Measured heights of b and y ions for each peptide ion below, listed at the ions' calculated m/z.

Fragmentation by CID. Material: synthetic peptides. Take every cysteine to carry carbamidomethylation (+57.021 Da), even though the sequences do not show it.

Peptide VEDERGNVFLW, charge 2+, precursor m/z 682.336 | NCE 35
205.097 196 y1
229.118 29 b2
315.148 7 b5++
318.181 382 y2
344.145 28 b3
400.680 4 b7++
446.245 2 y7++
450.215 20 b8++
465.250 342 y3
473.188 17 b4
510.767 3 y8++
523.749 141 b9++
564.318 56 y4
568.280 18 y9++
580.291 700 b10++
629.289 71 b5
632.801 14 y10++
686.310 5 b6
735.382 23 y6
800.353 134 b7
891.484 26 y7
899.422 896 b8
1020.526 30 y8
1046.490 719 b9
1135.553 75 y9
1159.574 999 b10
1264.596 2 y10

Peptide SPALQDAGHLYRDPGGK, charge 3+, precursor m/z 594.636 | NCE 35
185.092 11 b2
204.134 6 y2
237.121 1 y5++
256.129 35 b3
261.156 12 y3
358.208 458 y4
369.213 23 b4
439.212 8 b9++
453.246 1 y8++
473.235 3 y5
495.754 4 b10++
497.272 14 b5
521.775 5 y9++
550.286 8 y10++
577.285 16 b11++
585.804 57 y11++
612.299 20 b6
629.337 2 y6
643.318 31 y12++
655.336 4 b12++
683.336 4 b7
707.347 107 y13++
712.849 999 b13++
740.357 1 b8
763.889 95 y14++
789.887 2 b15++
792.400 6 y7
799.408 120 y15++
818.397 4 b16++
847.934 6 y16++
877.416 4 b9
905.484 3 y8
990.500 3 b10
1042.543 3 y9
1153.564 1 b11
1170.601 4 y11
1285.628 1 y12
1309.665 1 b12
1424.692 1 b13

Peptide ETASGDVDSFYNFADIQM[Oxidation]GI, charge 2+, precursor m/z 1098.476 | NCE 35
336.159 30 y3
389.167 22 b4
446.188 119 b5
464.217 303 y4
561.215 11 b6
577.301 130 y5
660.284 78 b7
692.328 367 y6
763.365 250 y7
775.310 143 b8
862.342 156 b9
910.434 546 y8
1009.411 469 b10
1024.477 999 y9
1172.474 447 b11
1187.540 678 y10
1286.517 339 b12
1334.609 252 y11
1421.641 202 y12
1433.586 414 b13
1504.623 541 b14
1536.667 176 y13
1619.650 178 b15
1635.736 22 y14
1732.734 596 b16
1750.763 19 y15
1807.784 36 y16
1860.792 266 b17
1894.816 10 y17

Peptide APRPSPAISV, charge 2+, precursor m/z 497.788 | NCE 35
169.097 4 b2
205.118 486 y2
255.145 1 b5++
303.672 14 b6++
318.202 49 y3
325.198 35 b3
339.190 20 b7++
389.239 1 y4
395.732 363 b8++
422.251 2 b4
439.248 998 b9++
462.269 7 y9++
486.292 45 y5
509.283 53 b5
573.324 1 y6
606.336 12 b6
670.377 30 y7
677.373 208 b7
790.457 999 b8
826.478 2 y8
877.489 43 b9
923.531 1 y9

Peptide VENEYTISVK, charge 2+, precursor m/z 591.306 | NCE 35
229.118 248 b2
246.181 17 y2
274.176 1 y5++
333.213 176 y3
343.161 50 b3
355.708 3 y6++
420.229 2 y7++
446.297 69 y4
472.204 116 b4
477.251 66 y8++
541.772 47 y9++
547.345 146 y5
635.267 50 b5
710.408 317 y6
736.315 24 b6
839.451 141 y7
849.399 46 b7
936.431 35 b8
953.494 999 y8
1035.499 13 b9
1082.536 58 y9

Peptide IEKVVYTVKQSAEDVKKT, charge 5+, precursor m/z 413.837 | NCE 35
120.066 5 y1
159.113 2 y4+++
186.118 4 b3++
188.631 4 y3++
197.455 4 y5+++
235.652 8 b4++
238.166 999 y4++
240.469 19 y6+++
243.134 42 b2
248.160 28 y2
264.148 2 y7+++
285.186 48 b5++
293.159 2 y8+++
295.679 40 y5++
335.845 43 y9+++
354.218 10 b9+++
360.200 10 y6++
366.718 40 b6++
371.229 12 b3
376.255 74 y3
378.544 24 y10+++
395.719 28 y7++
396.904 11 b10+++
417.242 8 b7++
425.915 6 b11+++
439.235 99 y8++
445.249 314 y12+++
449.594 12 b12+++
466.776 18 b8++
470.297 30 b4
475.324 33 y4
492.608 47 b13+++
503.264 39 y9++
530.951 446 b14+++
532.626 62 y14+++
565.649 66 y15+++
567.312 43 y10++
569.366 57 b5
590.351 18 y5
594.853 11 b10++
606.672 3 b16+++
608.347 13 y16+++
616.846 22 y11++
638.369 35 b11++
649.370 2 b17+++
651.361 5 y17+++
667.370 14 y12++
673.888 120 b12++
719.393 8 y6
732.429 28 b6
738.409 56 b13++
748.901 15 y13++
790.430 1 y7
795.922 2 b14++
798.436 3 y14++
833.477 20 b7
845.457 1 b15++
847.970 1 y15++
877.463 2 y8
909.504 1 b16++
932.545 24 b8
973.552 1 b17++
976.539 1 y17++
1005.521 1 y9
1060.640 1 b9

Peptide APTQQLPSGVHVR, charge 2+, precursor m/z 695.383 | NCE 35
270.145 11 b3
274.187 9 y2
376.214 7 y7++
398.203 30 b4
411.246 94 y3
496.785 1 y9++
510.315 19 y4
526.262 63 b5
560.815 35 y10++
567.336 49 y5
608.328 9 b12++
611.339 153 y11++
639.346 251 b6
654.368 35 y6
659.865 121 y12++
736.399 8 b7
751.421 999 y7
823.431 23 b8
864.505 248 y8
880.452 8 b9
979.521 65 b10
992.564 157 y9
1116.580 33 b11
1120.622 40 y10
1215.648 54 b12
1221.670 34 y11

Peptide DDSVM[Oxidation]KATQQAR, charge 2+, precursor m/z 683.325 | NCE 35
231.061 16 b2
246.156 22 y2
318.093 47 b3
374.215 64 y3
382.168 2 b7++
401.730 16 y7++
417.162 31 b4
475.248 162 y8++
502.273 86 y4
524.782 61 y9++
564.197 42 b5
568.298 999 y10++
596.269 3 b11++
603.321 316 y5
625.812 480 y11++
674.358 924 y6
692.292 9 b6
763.329 75 b7
802.453 245 y7
864.377 32 b8
949.488 163 y8
992.435 21 b9
1048.557 4 y9
1120.494 12 b10
1135.589 3 y10
1191.531 19 b11

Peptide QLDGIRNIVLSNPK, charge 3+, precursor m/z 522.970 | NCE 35
223.124 7 y4++
242.150 72 b2
244.166 47 y2
279.666 65 y5++
329.200 103 y6++
342.195 35 b6++
357.177 58 b3
358.208 64 y3
385.742 79 y7++
399.217 12 b7++
414.198 30 b4
442.764 88 y8++
445.241 254 y4
455.759 137 b8++
505.293 514 b9++
558.325 999 y5
561.835 80 b10++
577.356 2 y10++
605.351 133 b11++
605.867 180 y11++
657.393 561 y6
662.373 84 b12++
663.380 690 y12++
683.383 34 b6
719.922 102 y13++
770.477 68 y7
797.426 62 b7
884.520 19 y8